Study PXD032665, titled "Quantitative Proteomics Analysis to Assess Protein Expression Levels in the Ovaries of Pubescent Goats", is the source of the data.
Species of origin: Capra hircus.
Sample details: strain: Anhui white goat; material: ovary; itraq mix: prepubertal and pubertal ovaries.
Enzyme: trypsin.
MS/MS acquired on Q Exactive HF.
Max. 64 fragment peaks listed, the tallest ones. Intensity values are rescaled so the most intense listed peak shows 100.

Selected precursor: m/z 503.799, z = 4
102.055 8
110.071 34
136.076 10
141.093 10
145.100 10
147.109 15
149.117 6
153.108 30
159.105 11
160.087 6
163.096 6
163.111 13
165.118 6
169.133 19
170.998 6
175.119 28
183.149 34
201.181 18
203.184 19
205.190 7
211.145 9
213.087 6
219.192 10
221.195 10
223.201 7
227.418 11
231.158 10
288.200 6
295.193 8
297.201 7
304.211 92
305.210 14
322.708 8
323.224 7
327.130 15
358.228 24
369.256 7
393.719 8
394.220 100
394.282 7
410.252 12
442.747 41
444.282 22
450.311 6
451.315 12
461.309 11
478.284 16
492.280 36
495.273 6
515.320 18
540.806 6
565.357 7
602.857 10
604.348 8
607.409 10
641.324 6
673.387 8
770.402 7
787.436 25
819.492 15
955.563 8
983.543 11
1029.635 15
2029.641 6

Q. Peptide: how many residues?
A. 12 residues in total.

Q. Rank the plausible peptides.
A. (itraq8)-RPNDPVPIPDK(itraq8)R 0.99

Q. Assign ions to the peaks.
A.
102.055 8 ?
110.071 34 ?
136.076 10 ?
141.093 10 ?
145.100 10 ?
147.109 15 ?
149.117 6 ?
153.108 30 ?
159.105 11 ?
160.087 6 ?
163.096 6 ?
163.111 13 ?
165.118 6 ?
169.133 19 ?
170.998 6 ?
175.119 28 y1
183.149 34 internal PI-CO
201.181 18 ?
203.184 19 ?
205.190 7 ?
211.145 9 internal PI
213.087 6 internal DP
219.192 10 ?
221.195 10 ?
223.201 7 ?
227.418 11 ?
231.158 10 b1^2
288.200 6 ?
295.193 8 ?
297.201 7 ?
304.211 92 y2^2
305.210 14 cleaved tag
322.708 8 ?
323.224 7 ?
327.130 15 internal PND
358.228 24 ?
369.256 7 ?
393.719 8 ?
394.220 100 b4^2
394.282 7 ?
410.252 12 y4^2
442.747 41 b5^2
444.282 22 ?
450.311 6 ?
451.315 12 ?
461.309 11 b1
478.284 16 ?
492.280 36 b6^2
495.273 6 ?
515.320 18 y6^2
540.806 6 b7^2
565.357 7 ?
602.857 10 ?
604.348 8 ?
607.409 10 y2
641.324 6 ?
673.387 8 ?
770.402 7 b4-NH3
787.436 25 b4
819.492 15 y4
955.563 8 a6
983.543 11 b6
1029.635 15 y6
2029.641 6 ?

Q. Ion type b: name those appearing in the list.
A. b1, b4, b5, b6 and b7.